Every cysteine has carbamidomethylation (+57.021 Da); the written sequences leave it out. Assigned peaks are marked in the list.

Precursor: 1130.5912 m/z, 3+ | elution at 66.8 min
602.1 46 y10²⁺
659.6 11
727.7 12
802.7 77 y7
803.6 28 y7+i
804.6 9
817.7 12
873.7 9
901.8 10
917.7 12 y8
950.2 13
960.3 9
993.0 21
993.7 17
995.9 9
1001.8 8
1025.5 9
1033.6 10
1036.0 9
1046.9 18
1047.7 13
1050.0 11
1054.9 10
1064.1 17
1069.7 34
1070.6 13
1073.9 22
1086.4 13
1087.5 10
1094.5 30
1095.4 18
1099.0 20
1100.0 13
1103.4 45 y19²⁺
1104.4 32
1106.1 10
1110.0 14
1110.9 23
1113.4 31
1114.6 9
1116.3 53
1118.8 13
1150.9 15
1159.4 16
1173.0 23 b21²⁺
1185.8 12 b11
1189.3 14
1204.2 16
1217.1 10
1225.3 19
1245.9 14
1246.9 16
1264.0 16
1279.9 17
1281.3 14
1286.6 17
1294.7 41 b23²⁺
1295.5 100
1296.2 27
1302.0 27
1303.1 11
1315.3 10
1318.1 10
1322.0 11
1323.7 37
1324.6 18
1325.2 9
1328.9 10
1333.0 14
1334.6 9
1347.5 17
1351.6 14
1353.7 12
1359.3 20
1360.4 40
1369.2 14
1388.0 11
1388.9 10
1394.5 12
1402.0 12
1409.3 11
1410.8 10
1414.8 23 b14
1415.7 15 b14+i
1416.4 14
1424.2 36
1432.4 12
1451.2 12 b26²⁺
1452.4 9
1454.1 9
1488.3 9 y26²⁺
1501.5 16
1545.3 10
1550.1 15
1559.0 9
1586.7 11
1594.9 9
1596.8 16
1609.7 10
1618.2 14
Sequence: AITELQASELEGATLFLREDREDTVLVNTR - 85%; or other - 15%
Formula: C145H241N41O52
Mass error: +1.3 ppm
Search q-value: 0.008
Source protein: RNA-binding protein, putative (Tb10.406.0050, Q389P7)
Protein's organism: Trypanosoma brucei
Measured neutral mass: 3388.752 Da
Stretches of unproven order: A1-E4, L5-E11, G12-T14, L15-D20, T24-L26, V27-R30

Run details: Sample species: Trypanosoma brucei brucei TREU927. Sample conditions: strain: TREU927; material: affinity-purified mitoribosomal small subunit assembly intermediate. For digestion, trypsin was used. The mass spectrometer used for acquisition was LTQ Orbitrap Elite. The fragment scans are low resolution (about ±0.5 m/z).